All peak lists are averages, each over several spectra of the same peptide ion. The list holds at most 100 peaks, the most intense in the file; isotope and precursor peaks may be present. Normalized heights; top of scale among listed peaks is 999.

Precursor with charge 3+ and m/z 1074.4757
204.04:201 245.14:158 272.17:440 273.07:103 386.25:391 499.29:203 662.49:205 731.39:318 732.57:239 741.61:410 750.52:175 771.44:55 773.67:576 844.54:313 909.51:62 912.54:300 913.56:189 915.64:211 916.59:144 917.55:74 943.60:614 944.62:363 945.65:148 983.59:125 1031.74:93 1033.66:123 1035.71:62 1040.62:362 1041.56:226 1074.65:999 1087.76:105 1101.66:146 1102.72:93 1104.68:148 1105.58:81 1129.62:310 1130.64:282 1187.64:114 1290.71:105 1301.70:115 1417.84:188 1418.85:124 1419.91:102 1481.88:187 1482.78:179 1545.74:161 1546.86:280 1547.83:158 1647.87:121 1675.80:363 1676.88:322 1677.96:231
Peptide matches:
* RYPNAEIVWC(+57.02)Q(+0.98)EEPM(+15.99)NM(+15.99)GAYSYINPR, 80%
* RYPNAEIVWC(+57.02)QEEPM(+15.99)N(+0.98)M(+15.99)GAYSYINPR, 10%
* RYPN(+0.98)AEIVWC(+57.02)QEEPM(+15.99)NM(+15.99)GAYSYINPR, 5%
Assigned peaks, taking the likeliest candidate:
272.17 y2
386.25 y3
499.29 y4
662.49 y5
912.54 y7
983.59 y8
1040.62 y9
1187.64 y10
1301.70 y11
1545.74 y13
773.67 y13++
731.39 b6
844.54 b7
943.60 b8
1129.62 b9
1101.66 a9
913.56 y7 M+1
944.62 b8 M+1
1041.56 y9 M+1

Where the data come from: Sample source (organism): Zea mays. Fragmentation used: HCD. Fragment tolerance: 0.5 m/z.